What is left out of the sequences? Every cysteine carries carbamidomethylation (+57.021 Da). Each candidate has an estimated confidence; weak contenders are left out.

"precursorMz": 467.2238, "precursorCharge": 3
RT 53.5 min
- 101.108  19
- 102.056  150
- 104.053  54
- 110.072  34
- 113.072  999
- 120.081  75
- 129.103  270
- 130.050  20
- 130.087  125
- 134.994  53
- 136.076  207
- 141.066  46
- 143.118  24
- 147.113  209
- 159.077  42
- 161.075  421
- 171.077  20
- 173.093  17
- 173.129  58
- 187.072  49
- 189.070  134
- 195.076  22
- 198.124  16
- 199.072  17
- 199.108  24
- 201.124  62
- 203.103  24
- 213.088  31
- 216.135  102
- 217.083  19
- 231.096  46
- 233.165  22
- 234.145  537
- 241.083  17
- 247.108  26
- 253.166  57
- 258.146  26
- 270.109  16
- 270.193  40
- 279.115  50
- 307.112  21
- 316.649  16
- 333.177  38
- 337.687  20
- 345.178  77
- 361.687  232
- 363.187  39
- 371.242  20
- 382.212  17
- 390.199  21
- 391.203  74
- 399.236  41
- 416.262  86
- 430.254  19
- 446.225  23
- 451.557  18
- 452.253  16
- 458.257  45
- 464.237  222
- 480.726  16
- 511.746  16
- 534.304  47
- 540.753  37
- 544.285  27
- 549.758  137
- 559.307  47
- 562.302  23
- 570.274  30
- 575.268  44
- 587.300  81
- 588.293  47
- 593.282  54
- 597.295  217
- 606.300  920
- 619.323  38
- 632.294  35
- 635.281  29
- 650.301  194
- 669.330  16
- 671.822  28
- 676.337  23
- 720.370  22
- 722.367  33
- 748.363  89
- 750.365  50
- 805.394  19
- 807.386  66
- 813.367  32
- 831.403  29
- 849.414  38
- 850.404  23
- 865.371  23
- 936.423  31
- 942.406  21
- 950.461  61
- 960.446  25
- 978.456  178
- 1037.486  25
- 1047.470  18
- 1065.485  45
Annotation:
147.113	y1 +K
234.145	y2 +S
363.187	y3 +E
464.237	y4 +T
593.282	y5 +E
650.301	y6 +G
813.367	y7 +Y
942.406	y8 +E
549.758	y9++ +R
606.300	y10++ +L
671.822	y11++ +M
189.070	b2 +GM
458.257	b4 +LR
587.300	b5 +E
750.365	b6 +Y
807.386	b7 +G
936.423	b8 +E
1037.486	b9 +T
129.103	y1-H2O
130.087	y1-NH3
216.135	y2-H2O
345.178	y3-H2O
173.093	y3-H2O++
446.225	y4-H2O
575.268	y5-H2O
632.294	y6-H2O
316.649	y6-H2O++
540.753	y9-H2O++
597.295	y10-H2O++
570.274	b5-NH3
161.075	a2
559.307	a5
722.367	a6
159.077	int GE-CO
187.072	int GE
199.072	int ES-H2O
203.103	int ET-CO
213.088	int ET-H2O
217.083	int ES
231.096	int ET
270.193	int LR
399.236	int LRE
562.302	int LREY
101.108	imm. K
102.056	imm. E
104.053	imm. M
136.076	imm. Y
Candidates, best first:
#1 GMLREYGETESK 0.99
Modifications: none
Formula: C58H94N16O22S
Calculated mass: 1398.6449 Da
Error: +3.3 ppm
Protein match: Supervillin (SVIL, O95425)
Protein's organism: Homo sapiens
Neutral mass: 1398.650 Da
Residues the ladder does not order: none

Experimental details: Species: Homo sapiens. Experimental condition: material: colorectal tissue, microdissected cells (FFPE); clinical group: adenoma. Enzyme: trypsin. Fragmentation mode: HCD.